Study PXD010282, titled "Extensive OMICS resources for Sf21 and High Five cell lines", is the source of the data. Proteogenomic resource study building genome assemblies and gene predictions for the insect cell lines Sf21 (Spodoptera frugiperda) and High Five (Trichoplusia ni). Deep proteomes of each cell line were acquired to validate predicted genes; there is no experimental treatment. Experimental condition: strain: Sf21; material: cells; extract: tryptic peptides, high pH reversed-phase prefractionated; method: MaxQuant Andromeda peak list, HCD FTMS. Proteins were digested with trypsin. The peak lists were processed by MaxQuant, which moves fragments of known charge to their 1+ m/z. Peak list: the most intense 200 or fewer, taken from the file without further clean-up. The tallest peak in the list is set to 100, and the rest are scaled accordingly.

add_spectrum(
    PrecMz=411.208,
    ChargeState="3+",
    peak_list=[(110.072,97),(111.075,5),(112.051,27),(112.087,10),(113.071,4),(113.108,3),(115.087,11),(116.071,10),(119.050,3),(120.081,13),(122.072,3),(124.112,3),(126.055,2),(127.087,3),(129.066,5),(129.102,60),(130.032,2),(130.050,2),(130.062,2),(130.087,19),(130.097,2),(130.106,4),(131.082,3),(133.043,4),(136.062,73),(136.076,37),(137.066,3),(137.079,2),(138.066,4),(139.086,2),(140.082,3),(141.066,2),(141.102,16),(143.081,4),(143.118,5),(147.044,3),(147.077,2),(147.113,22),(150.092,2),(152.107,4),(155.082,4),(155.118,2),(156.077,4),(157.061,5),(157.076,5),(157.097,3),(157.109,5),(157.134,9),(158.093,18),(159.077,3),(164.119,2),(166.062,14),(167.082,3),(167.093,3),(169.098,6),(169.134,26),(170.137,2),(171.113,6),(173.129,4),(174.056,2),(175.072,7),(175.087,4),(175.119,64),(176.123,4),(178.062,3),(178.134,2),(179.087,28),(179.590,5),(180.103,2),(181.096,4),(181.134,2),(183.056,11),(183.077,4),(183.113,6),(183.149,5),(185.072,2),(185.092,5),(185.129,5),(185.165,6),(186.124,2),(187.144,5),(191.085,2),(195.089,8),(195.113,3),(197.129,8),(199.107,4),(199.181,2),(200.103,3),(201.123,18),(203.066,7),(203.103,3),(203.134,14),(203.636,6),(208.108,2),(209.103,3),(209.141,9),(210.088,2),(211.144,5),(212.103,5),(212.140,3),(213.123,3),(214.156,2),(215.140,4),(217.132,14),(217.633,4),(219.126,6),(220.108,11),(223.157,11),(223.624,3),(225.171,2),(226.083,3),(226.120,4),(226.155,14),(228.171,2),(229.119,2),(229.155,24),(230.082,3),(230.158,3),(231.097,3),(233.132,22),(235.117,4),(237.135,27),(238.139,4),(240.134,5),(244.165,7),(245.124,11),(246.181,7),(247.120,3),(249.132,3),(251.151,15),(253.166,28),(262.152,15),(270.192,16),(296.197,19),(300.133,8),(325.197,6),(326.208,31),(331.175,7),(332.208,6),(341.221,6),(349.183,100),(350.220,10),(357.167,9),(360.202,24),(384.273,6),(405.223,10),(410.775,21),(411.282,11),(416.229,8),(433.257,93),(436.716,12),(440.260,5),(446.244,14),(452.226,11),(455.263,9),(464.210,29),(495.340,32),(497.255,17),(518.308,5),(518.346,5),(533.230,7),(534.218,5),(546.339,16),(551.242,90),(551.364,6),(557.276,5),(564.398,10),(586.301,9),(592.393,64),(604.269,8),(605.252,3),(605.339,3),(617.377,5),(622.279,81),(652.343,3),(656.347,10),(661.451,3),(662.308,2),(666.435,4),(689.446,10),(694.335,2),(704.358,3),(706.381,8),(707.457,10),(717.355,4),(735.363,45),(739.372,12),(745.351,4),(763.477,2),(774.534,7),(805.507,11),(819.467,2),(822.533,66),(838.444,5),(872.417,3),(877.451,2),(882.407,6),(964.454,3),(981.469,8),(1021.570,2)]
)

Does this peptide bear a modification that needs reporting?
The answer is yes: oxidation on M1.

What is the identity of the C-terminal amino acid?
Arginine, R.

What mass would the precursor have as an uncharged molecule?
Taking the proton mass 1.00728 off the m/z and then multiplying by 3 gives 1230.602 Da.

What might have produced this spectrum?
M[+15.9949]IVHLASDSSR (99%)

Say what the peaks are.
y3 at 349.183; imm(H) at 110.072; b4-CH4SO at 433.257; y5 at 551.242; y6 at 622.279; y1 at 175.119; y7 at 735.363; y4 at 464.210; a2 at 233.132; b3-CH4SO at 296.197; y1-NH3 at 158.093; b4 at 497.255; b5-CH4SO at 546.339; y2 at 262.152; y8^2+ at 436.716; y2-NH3 at 245.124; imm(R-NH3) at 112.087; int(IVH) at 350.220; b2-CH4SO at 197.129; y6-H2O at 604.269; y5-H2O at 533.230; y3-H2O at 331.175; y1-H2O at 157.109; y5-NH3 at 534.218; imm(H) M+1 at 111.075; b6-CH4SO at 617.377; y1 M+1 at 176.123; y7-H2O at 717.355; y6-NH3 at 605.252; y8 at 872.417; b4^2+ at 249.132

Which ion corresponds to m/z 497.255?
mz=497.255; ion=b4; description=the first 4 residues (MIVH), charge 1+

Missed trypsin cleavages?
No.

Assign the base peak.
Peak m/z 349.183 -> y3: the last 3 residues (SSR), charge 1+.

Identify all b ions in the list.
b4.